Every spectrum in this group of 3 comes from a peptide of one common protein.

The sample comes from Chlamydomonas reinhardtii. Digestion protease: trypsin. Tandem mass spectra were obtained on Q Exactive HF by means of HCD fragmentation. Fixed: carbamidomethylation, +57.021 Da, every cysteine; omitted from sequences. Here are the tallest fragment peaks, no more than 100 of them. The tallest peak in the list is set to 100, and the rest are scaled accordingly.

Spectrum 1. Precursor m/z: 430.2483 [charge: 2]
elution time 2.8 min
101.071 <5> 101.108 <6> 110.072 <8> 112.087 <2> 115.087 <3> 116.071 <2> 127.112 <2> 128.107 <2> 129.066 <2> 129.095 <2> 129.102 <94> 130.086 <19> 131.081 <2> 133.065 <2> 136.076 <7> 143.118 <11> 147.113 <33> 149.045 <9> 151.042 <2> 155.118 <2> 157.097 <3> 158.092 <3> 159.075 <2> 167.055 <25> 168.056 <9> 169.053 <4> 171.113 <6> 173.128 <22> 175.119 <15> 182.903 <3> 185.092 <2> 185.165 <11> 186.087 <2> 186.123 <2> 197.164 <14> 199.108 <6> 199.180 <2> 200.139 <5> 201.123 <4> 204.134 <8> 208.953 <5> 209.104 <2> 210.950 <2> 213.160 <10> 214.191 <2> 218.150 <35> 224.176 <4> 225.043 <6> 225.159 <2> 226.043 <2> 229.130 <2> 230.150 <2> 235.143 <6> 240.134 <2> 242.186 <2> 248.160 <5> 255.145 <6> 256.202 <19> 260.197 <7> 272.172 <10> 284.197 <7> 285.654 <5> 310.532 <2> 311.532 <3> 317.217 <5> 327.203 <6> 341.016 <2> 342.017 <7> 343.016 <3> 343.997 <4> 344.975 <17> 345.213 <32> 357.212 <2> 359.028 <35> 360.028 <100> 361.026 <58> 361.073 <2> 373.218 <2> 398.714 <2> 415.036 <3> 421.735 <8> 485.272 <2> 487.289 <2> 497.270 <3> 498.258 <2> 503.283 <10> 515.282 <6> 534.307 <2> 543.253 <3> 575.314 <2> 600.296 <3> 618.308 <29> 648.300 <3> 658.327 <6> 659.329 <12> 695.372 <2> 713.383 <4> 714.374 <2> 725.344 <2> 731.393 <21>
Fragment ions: 129.102 is y1-18 | 147.113 is y1 | 345.213 is y3 | 618.308 is y6 | 731.393 is y7 | 130.086 is y1-17 | 503.283 is y5 | 421.735 is prec-17^2+ | 101.108 is a1 | 515.282 is b5 | 327.203 is y3-18 | 248.160 is y2 | 713.383 is b7 | 224.176 is b2-18 | 600.296 is y6-18 | 497.270 is b5-18 | 498.258 is b5-17 | 214.191 is a2 | 242.186 is b2 | 225.159 is b2-17 | 695.372 is b7-18 | 485.272 is y5-18 | 357.212 is b3 | 230.150 is y2-18 | 487.289 is a5
Interpretation: KIDASPTK
Chance of being right: 0.99

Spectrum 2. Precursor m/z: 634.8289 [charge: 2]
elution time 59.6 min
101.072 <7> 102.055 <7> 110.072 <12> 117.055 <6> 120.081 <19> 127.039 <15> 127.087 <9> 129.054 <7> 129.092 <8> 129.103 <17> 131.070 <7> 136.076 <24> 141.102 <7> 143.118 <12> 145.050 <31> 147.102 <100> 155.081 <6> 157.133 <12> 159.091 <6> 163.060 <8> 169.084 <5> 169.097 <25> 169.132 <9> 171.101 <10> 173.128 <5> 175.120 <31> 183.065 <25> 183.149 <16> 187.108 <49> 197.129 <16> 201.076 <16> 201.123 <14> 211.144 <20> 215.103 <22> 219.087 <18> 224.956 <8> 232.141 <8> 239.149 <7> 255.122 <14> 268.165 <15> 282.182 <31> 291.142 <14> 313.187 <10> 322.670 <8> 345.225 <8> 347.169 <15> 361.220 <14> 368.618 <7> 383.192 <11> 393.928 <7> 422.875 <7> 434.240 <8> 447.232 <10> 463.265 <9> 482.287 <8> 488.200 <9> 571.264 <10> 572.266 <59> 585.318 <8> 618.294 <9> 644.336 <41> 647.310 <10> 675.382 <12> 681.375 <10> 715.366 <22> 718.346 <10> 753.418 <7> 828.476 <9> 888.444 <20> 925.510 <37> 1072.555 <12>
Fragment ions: 187.108 is a2 | 644.336 is y6 | 925.510 is y9 | 175.120 is y1 | 282.182 is PLA internal | 215.103 is b2 | 715.366 is y7 | 361.220 is y3 | 463.265 is y9^2+ | 322.670 is y6^2+ | 102.055 is imm. E
Interpretation: DVEPLAPADSVR
Chance of being right: 0.99
Probably co-isolated: VPALGLAAEGSQR, 2+, precursor 634.85. Ions: 197.129 is b2 | 268.165 is b3 | 447.232 is y4 | 647.310 is y6 | 718.346 is y7

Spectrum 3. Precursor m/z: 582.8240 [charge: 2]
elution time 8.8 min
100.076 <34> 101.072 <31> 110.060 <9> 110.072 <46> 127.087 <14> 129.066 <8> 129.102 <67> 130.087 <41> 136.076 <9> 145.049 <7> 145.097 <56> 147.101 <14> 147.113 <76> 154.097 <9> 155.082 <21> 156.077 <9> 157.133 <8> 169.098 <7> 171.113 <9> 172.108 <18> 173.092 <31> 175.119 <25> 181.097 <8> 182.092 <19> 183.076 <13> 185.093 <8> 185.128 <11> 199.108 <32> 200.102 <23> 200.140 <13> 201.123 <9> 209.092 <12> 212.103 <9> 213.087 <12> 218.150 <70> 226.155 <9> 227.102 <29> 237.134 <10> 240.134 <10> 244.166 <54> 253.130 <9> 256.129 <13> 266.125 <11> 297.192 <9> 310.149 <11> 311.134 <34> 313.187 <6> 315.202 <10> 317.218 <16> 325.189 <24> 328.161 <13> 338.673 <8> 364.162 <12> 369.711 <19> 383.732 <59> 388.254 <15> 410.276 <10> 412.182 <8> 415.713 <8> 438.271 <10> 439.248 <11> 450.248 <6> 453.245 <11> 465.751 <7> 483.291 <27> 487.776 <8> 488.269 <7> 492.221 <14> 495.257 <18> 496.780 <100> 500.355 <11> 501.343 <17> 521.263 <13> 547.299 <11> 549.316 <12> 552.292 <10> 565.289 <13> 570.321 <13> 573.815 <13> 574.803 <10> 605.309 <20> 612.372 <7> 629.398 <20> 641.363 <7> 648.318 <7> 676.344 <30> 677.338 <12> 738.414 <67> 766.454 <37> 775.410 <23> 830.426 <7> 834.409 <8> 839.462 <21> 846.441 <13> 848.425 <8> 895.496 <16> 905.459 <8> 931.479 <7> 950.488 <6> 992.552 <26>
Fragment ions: 496.780 is y9^2+ | 147.113 is y1 | 218.150 is y2 | 129.102 is y1-18 | 383.732 is y7^2+ | 145.097 is a2 | 110.072 is imm. H | 130.087 is y1-17 | 766.454 is y7 | 173.092 is b2 | 101.072 is imm. Q | 676.344 is PEHQLA internal | 992.552 is y9 | 155.082 is b2-18 | 629.398 is y6 | 501.343 is y5 | 317.218 is y3 | 895.496 is y8 | 388.254 is y4 | 492.221 is PEHQ internal | 573.815 is prec-18^2+ | 200.140 is y2-18 | 364.162 is PEH internal | 439.248 is y8-18^2+ | 547.299 is y10^2+ | 315.202 is y6^2+ | 201.123 is y2-17 | 415.713 is b8-18^2+ | 487.776 is y9-18^2+ | 848.425 is b8 | 488.269 is y9-17^2+ | 612.372 is y6-17 | 313.187 is QLA internal | 450.248 is HQLA internal
Interpretation: ATPEHQLAVAK
Chance of being right: 0.99

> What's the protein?
SAM domain-containing protein (CHLRE_16g687966v5, A0A2K3CW66).

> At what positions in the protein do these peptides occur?
DVEPLAPADSVR (748-759), KIDASPTK (996-1003), ATPEHQLAVAK (1004-1014).

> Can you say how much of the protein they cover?
They cover 31 of 1307 residues (2%).